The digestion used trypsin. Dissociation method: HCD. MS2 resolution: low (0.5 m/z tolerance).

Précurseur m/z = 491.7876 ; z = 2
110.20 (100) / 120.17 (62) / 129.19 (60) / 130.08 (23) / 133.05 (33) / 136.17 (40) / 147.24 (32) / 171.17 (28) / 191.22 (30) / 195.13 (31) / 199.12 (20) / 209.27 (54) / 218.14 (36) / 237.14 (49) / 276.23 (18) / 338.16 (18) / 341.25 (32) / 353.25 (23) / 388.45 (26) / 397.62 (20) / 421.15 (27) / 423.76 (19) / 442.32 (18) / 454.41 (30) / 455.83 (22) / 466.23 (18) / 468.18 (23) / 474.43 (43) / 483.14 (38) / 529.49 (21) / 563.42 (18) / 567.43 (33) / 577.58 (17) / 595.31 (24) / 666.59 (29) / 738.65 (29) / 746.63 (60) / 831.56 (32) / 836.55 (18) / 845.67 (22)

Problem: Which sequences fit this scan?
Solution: HVTSGLAVAK
Probability: 99%

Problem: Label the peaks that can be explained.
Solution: 129.19: y1-H2O, 147.24: y1, 209.27: a2, 218.14: y2, 237.14: b2, 338.16: b3, 388.45: y4, 483.14: p-H2O(2+), 595.31: b6, 666.59: b7, 746.63: y8, 836.55: b9, 845.67: y9

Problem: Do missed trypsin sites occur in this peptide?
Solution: There are none.

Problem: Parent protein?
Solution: PhoH-like protein (DR_1988, Q9RSY1), residues 312 to 321.